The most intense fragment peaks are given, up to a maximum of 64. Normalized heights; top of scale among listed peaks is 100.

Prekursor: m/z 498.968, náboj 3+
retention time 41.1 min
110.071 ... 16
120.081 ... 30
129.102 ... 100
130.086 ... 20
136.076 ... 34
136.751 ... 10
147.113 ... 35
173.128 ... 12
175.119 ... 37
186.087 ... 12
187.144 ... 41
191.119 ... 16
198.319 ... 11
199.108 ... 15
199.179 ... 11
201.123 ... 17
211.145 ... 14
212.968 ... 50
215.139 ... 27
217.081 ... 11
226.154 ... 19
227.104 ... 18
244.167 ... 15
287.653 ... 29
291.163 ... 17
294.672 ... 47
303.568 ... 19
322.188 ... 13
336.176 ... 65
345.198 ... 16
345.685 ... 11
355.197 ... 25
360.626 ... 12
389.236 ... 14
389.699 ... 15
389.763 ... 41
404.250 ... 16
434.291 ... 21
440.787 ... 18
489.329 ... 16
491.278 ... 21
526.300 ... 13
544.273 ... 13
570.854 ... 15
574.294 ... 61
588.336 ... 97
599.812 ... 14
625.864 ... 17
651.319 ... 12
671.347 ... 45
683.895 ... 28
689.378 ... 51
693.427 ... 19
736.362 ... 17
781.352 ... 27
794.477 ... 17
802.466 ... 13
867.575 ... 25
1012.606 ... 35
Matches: {"KPEKPLITPSLGSK": 0.99}
Elemental formula: C68H119N17O20
Calculated mass: 1493.8817 Da
Share of listed intensity explained: 38%
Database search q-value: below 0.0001
Protein match: CD2 associated protein (CD2AP, A0A3Q1ME19)
Protein positions: 369-382
Protein's organism: Bos taurus
Neutral mass: 1493.882 Da
Residues whose order the peaks leave open: P5-L6, G12-S13
Matched peaks:
129.102: y1-18
130.086: y1-17
147.113: y1
226.154: b2
291.163: y3
294.672: y6^2
345.198: y7^2
355.197: b3
404.250: y4
491.278: y5
570.854: y11^2
588.336: y6
683.895: y13^2
689.378: y7
693.427: b6
802.466: y8
1012.606: y10

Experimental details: Sample origin: Bos taurus. The sample: strain: German Holstein; material: kidney cortex and medulla; medium: total mixed ration, 15% crude protein. Peptides were produced with trypsin as the protease. Spectra from Q Exactive HF.